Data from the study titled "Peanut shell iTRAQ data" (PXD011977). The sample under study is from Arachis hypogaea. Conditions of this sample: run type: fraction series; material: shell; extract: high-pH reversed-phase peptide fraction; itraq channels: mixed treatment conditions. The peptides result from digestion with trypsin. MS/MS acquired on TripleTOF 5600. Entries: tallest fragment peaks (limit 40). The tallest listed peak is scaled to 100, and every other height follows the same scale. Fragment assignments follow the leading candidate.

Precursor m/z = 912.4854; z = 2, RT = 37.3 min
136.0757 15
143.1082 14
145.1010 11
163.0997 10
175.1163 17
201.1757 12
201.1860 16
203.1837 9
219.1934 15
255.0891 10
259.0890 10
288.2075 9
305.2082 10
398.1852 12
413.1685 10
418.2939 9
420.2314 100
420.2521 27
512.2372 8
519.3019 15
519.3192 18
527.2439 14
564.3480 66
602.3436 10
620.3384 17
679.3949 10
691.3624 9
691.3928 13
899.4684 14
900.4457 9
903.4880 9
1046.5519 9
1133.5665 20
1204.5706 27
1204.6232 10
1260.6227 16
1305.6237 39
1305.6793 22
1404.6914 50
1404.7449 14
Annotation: y1 +R = 175.1163; y2 +L = 288.2075; y4 +YI = 564.3480; y7 +GYD = 899.4684; y9 +SF = 1133.5665; y10 +A = 1204.6232; y11 +T = 1305.6237; y12 +V = 1404.6914; b1 +(+304.21)-D = 420.2314; b2 +V = 519.3019; b4 +TA = 691.3928; b9 = 1260.6227; b3-H2O = 602.3436; prec-H2O^2 = 903.4880; imm. Y = 136.0757
Suggested sequence: (+304.21)-DVTASFGYDYILR (very high)
PTMs: an iTRAQ 8-plex tag on the N-terminus | Chemical formula: C77[13C]7H126N19[15N]O25 | Monoisotopic mass: 1822.9408 Da | Intensity explained: 55% | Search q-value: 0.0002 | Neutral mass: 1822.956 Da | Stretches of unproven order: S5-F6, G7-D9, Y10-I11